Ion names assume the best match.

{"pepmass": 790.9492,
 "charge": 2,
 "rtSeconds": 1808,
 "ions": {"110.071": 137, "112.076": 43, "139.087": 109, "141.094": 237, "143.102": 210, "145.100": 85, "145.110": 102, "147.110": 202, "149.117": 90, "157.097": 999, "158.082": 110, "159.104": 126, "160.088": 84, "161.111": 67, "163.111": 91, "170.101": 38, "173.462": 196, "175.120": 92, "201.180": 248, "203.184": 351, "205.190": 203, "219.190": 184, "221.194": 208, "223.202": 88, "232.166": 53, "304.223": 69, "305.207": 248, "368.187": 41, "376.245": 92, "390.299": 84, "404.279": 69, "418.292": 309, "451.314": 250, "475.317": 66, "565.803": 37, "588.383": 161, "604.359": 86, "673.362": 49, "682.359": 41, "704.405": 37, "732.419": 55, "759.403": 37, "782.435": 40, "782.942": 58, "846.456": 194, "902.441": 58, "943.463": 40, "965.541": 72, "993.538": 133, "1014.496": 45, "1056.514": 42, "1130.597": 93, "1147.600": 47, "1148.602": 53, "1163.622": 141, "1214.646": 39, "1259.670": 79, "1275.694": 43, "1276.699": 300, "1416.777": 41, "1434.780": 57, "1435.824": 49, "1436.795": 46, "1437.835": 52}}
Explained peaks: 418.292 [b1+] | 451.314 [y1+] | 846.456 [b5+] | 588.383 [y2+] | 1163.622 [y7+] | 110.071 [imm H] | 993.538 [b6+] | 1130.597 [b7+] | 604.359 [b3+] | 390.299 [a1+] | 965.541 [a6+] | 475.317 [b2+] | 782.942 [prec-NH3++ isotope] | 732.419 [b4+] | 782.435 [prec-NH3++] | 565.803 [b7++]
Assignment: [iTRAQ8plex]-LGEQNFHK[iTRAQ8plex] - confident, 99%
Mods: an iTRAQ 8-plex tag on the N-terminus and an iTRAQ 8-plex tag on K8; Error: -5.9 ppm; Matched intensity: 25%; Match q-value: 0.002; Neutral mass: 1579.884 Da; Order not fixed by the main ion series: none

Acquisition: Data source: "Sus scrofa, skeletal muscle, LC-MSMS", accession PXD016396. The sample material stems from Sus scrofa domesticus. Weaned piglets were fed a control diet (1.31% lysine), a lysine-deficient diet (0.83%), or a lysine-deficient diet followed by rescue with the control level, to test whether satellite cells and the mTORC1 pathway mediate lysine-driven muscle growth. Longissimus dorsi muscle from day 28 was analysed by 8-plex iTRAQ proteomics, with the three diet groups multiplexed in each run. The peptides come from proteins digested with trypsin. Peptides were fragmented with HCD and the spectra were recorded on Orbitrap Fusion.